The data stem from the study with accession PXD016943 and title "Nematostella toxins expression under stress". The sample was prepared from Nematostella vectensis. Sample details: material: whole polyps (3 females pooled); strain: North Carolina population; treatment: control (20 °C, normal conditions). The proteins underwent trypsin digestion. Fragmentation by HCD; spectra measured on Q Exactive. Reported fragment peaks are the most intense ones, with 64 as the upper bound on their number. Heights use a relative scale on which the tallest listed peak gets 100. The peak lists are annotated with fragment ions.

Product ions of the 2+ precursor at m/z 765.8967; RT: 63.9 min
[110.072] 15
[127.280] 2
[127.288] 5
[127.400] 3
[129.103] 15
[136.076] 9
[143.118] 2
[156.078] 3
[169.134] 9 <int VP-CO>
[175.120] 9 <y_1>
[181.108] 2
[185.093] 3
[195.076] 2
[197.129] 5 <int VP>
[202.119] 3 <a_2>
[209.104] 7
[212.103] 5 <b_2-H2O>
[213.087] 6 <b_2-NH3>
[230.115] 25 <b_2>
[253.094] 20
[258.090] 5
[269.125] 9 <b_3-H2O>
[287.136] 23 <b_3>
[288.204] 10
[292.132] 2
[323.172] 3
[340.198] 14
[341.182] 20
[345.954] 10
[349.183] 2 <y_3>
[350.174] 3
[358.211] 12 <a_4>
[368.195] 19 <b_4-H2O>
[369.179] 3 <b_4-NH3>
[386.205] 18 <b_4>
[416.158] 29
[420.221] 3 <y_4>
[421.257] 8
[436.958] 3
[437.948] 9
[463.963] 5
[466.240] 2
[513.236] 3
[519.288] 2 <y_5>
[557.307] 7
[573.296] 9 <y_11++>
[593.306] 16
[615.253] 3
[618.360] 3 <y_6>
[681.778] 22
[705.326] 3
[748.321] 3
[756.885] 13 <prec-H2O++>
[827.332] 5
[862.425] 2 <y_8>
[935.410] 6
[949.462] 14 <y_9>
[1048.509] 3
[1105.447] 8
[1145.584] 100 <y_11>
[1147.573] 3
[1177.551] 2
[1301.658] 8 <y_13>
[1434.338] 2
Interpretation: QTGVPVSEDVVASSR [99%]
Chemical formula: C63H107N19O25
Monoisotopic mass: 1529.7686 Da
Precursor mass error: +6.7 ppm
Explained intensity: 51%
Cleavages seen: 10 of 14
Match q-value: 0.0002
Protein match: Uncharacterized protein (NEMVEDRAFT_v1g211304, A7SF37)
Species: Nematostella vectensis
Precursor neutral mass: 1529.779 Da